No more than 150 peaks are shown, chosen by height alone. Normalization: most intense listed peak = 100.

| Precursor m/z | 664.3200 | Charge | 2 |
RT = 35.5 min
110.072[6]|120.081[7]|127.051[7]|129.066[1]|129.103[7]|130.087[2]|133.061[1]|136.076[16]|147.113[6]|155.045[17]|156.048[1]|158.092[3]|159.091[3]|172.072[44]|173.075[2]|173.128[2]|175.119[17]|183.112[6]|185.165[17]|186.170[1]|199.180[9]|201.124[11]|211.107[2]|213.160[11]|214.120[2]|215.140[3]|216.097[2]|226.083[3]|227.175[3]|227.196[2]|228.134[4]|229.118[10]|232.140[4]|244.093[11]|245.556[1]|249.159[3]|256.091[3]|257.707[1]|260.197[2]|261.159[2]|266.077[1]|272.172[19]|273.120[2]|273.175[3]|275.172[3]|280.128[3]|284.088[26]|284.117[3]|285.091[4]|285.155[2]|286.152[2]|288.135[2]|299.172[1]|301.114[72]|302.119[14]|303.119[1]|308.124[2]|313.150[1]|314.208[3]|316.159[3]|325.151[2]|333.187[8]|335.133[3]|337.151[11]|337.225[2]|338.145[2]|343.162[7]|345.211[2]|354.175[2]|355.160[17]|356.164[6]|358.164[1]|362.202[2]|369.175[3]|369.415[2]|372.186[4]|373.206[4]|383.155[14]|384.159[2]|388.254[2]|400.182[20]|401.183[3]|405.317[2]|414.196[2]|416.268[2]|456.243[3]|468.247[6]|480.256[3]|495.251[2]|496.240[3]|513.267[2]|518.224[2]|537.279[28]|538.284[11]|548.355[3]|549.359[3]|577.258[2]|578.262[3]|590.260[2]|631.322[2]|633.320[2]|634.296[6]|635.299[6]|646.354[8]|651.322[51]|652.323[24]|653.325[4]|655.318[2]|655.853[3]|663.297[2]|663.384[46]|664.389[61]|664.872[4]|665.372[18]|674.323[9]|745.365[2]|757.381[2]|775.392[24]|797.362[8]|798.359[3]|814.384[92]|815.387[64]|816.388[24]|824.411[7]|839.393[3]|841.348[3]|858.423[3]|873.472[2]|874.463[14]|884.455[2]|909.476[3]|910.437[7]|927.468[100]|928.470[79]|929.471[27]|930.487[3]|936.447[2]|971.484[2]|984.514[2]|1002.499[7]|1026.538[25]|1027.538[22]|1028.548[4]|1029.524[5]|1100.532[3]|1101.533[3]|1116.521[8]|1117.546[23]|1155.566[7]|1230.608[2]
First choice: GNEVLYNGFTGR isolated at M+1 (0.90)
PTMs: none | Molecular formula: C58H87N17O19 | Monoisotopic mass: 1325.6364 Da | Intensity explained: 66% | Backbone bonds with an ion: 10 of 11 | Protein: DNA-directed RNA polymerase II subunit RPB2 (POLR2B, P30876) | Precursor neutral mass: 1326.625 Da (M+1 peak) | Order not shown by the fragments: G1-N2
Fragment matches:
y1	175.119
y2	232.140
y3	333.187
y4	480.256
y5	537.279
y6	651.322
y7	814.384
y8	927.468
y9	1026.538
b2	172.072
b3	301.114
b4	400.182
b5	513.267
y1-NH3	158.092
y3-NH3	316.159
y6-NH3	634.296
y7-NH3	797.362
y8-NH3	910.437
b2-NH3	155.045
b3-NH3	284.088
b4-NH3	383.155
b5-H2O	495.251
b5-NH3	496.240
a3	273.120
a4	372.186
prec-NH3++	655.318
VL-CO internal	185.165
EV-CO internal	201.124
EV-H2O internal	211.107
VL internal	213.160
NE-CO internal	216.097
NE-H2O internal	226.083
EV internal	229.118
NE internal	244.093
NEV-H2O internal	325.151
YNG internal	335.133
NEV internal	343.162
NEVL internal	456.243
imm F	120.081
imm Y	136.076
b2-NH3 isotope	156.048
b2 isotope	173.075
VL-CO internal isotope	186.170
b3-NH3 isotope	285.091
b3 isotope	302.119
b3 2nd isotope	303.119
b4-NH3 isotope	384.159
b4 isotope	401.183
y5 isotope	538.284
y6-NH3 isotope	635.299
y6 isotope	652.323
y6 2nd isotope	653.325
y7-NH3 isotope	798.359
y7 isotope	815.387
y7 2nd isotope	816.388
y8 isotope	928.470
y8 2nd isotope	929.471
y9 isotope	1027.538
y9 2nd isotope	1028.548

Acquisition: The sample is from Homo sapiens. Enzyme used for proteolysis: trypsin. Fragment ions were generated by HCD.